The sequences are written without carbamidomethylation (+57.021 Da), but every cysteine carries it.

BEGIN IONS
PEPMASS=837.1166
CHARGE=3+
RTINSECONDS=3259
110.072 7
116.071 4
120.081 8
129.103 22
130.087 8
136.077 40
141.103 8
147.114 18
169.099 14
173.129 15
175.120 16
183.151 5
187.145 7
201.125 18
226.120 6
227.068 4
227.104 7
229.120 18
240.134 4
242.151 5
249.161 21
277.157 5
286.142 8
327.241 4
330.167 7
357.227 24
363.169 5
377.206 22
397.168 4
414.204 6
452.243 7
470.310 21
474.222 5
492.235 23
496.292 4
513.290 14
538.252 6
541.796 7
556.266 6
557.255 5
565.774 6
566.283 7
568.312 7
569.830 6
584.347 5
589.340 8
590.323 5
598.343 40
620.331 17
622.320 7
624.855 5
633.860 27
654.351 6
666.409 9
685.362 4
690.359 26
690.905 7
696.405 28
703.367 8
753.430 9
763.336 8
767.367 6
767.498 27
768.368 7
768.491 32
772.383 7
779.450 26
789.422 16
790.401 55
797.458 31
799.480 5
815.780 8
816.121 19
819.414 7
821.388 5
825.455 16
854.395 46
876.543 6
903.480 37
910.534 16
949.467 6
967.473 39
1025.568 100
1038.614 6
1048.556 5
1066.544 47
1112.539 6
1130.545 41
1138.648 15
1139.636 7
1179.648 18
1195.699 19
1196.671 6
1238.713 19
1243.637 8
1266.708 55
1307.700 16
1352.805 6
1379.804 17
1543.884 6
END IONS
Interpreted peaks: b9 1025.57, b12 1266.71, y7-CH4SO 790.40, y9-CH4SO 1066.54, y7 854.40, y9 1130.55, imm. Y 136.08, b11++ 598.34, y8 967.47, y8-CH4SO 903.48, b7 797.46, b6 696.41, b12++ 633.86, b7-H2O 779.45, b3 357.23, y4 492.24, y1-H2O 129.10, y3 377.21, int(LY-CO) 249.16, b4 470.31, precursor-CH4SO+++ M+1 816.12, a12 1238.71, int(ID) 229.12, b2 201.13, y1 147.11, b13 1379.80, y5 620.33, y12-CH4SO 1307.70, b8 910.53, a2 173.13, b10 1138.65, b9++ 513.29, y10 1243.64, b11-H2O++ 589.34, y1-NH3 130.09, y6-CH4SO 703.37, int(DLG) 286.14, precursor-CH4SO+++ 815.78, y10++ 622.32, int(PE) 227.10, int(TID) 330.17, int(PETID) 556.27, y8-H2O 949.47, y9++ 565.77, y9-H2O 1112.54, b10++ 569.83, y6 767.37, b12-H2O++ 624.86, y4-H2O 474.22, int(SM(ox)K) 363.17, y9-NH3++ 557.26, int(LY) 277.16, y10-CH4SO++ 590.32, int(LGA) 242.15, int(RLPE) 496.29
Putative IDs:
1. SIRLPETIDLGALYLSM(ox)KDTEK - 0.99
Modified residues: oxidation on M17 | Calculated monoisotopic mass: 2508.3145 Da | Error: +5.3 ppm | Bond coverage: 18 of 21 | Protein: Pleckstrin (PLEK, P08567) | Position in protein: 117-138 | Protein's organism: Homo sapiens | Neutral mass: 2508.328 Da | Stretches of unproven order: S1-I2, P5-E6, T20-E21

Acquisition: Sample from Homo sapiens. The enzyme used for digestion was trypsin. Method used for fragmentation: HCD.